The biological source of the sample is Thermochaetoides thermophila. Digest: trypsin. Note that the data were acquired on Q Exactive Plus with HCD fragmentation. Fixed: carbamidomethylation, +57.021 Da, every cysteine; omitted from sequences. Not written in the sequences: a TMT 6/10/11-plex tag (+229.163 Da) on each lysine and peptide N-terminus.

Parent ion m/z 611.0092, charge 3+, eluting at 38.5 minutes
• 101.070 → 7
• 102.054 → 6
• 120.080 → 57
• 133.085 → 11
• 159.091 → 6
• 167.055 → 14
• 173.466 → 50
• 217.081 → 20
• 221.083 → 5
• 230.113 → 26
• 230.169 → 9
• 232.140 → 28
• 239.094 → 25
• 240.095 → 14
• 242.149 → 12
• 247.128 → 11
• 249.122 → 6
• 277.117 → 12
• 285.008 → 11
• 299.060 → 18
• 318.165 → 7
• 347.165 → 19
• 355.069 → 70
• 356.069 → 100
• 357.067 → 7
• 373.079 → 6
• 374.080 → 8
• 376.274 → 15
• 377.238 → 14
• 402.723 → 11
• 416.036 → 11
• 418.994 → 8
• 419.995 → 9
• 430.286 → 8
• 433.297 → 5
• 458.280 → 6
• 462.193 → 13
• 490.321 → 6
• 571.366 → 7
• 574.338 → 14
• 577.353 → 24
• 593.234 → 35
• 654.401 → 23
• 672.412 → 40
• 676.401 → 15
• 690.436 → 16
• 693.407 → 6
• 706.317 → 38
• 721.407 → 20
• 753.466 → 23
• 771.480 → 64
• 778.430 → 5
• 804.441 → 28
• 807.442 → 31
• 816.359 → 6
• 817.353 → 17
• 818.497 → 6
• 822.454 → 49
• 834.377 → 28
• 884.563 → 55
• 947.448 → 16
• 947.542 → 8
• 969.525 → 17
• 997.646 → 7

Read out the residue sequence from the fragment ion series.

At charge 3+, a precursor m/z of 611.0092 gives a neutral mass of 1830.006 Da.

Starting from water plus a proton (19.018), the y series reads from the C-terminus:
y2 232.140: +213.122 = tentatively G + R, or N + V, order unknown
y3 347.165: +115.025 = D
y4 462.193: +115.028 = D
y5 593.234: +131.041 = M
y6 706.317: +113.083 = L/I
y7 834.377: +128.060 = Q
Gap between the last y ion and the whole peptide (MH+): 996.64 = an unresolved gap

In the b series, reading runs from the N-terminus and begins at a proton (1.007):
b2 458.280: +457.273 = tentatively D + L/I, or E + V, or M + P, after taking off the terminal +229.16, order unknown
b3 571.366: +113.086 = L/I
b4 672.412: +101.046 = T
b5 771.480: +99.068 = V
b6 884.563: +113.083 = L/I
b7 997.646: +113.083 = L/I

Result: [457.273 Da]LTVLLQLMDD[213.122 Da], incomplete where a mass is shown. Any L could be I.

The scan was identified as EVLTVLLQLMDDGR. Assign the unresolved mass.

- (+229.16)-EV: calculated 457.274, observed 457.273
- GR: calculated 213.123, observed 213.122
Whole peptide: calculated 1830.012 Da, measured 1830.006.

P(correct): 99%
Ion assignments: Q immonium 101.070, E immonium 102.054, cleaved tag 230.169, y2 232.140, y3 347.165, a2 430.286, b2 458.280, y4 462.193, b3 571.366, y5 593.234, b4-H2O 654.401, b4 672.412, y6 706.317, b5-H2O 753.466, b5 771.480, y7-H2O 816.359, y7-NH3 817.353, y7 834.377, b6 884.563, b7 997.646